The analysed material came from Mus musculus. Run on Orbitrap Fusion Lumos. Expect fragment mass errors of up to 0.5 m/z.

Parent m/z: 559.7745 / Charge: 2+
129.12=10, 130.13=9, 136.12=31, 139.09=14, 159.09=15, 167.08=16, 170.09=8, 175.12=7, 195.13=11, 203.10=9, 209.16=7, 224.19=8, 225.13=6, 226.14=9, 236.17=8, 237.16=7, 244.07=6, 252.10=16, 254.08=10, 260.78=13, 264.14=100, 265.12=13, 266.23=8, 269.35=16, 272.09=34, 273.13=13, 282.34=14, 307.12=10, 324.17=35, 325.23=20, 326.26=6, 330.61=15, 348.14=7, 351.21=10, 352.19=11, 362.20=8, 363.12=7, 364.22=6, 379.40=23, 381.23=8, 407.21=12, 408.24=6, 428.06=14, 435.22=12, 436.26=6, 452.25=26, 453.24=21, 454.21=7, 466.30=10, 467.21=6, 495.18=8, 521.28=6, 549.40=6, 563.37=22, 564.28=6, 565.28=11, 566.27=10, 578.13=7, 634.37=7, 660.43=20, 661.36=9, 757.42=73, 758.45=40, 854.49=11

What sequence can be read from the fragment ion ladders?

The precursor is at m/z 559.7745, its charge is 2+, and its neutral mass is 1117.534 Da.

Series: y; read from: C-terminus; start: water plus a proton (19.018):
y1 175.12: +156.10 = R
y2 272.09: +96.97 = P
y4 466.30: +194.21 = a gap that may be G + H, or P + P (this step gives no order)
y5 563.37: +97.07 = P
y6 660.43: +97.06 = P
y7 757.42: +96.99 = P
y8 854.49: +97.07 = P
Subtract the last y ion from the whole peptide (MH+): 264.05 = a gap that may be T + Y (this step gives no order)

The b ladder begins at 1.007 (a proton) and is read from the N-terminus:
b2 265.12: +264.11 = a gap that may be T + Y (this step gives no order)
b3 362.20: +97.08 = P

That gives [gap 264.11]PPPP[gap 194.21]PR; these steps do not settle the rest.

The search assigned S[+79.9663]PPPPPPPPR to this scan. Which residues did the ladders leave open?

- S[+79.9663]P: calculated 264.051, observed 264.11
- PP: calculated 194.106, observed 194.21
Total: 1117.532 Da calculated, 1117.534 Da from the precursor.

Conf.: 99%
Fragment annotation: {"b2-H3PO4": 167.08, "y1": 175.12, "b3-H3PO4": 264.14, "b2": 265.12, "y2": 272.09, "y5++": 282.34, "y3-H2O": 351.21, "y3-NH3": 352.19, "b3": 362.20, "y7++": 379.40, "y8++": 428.06, "y4": 466.30, "y5": 563.37, "y5 isotope": 564.28, "y6": 660.43, "y6 isotope": 661.36, "y7": 757.42, "y7 isotope": 758.45, "y8": 854.49}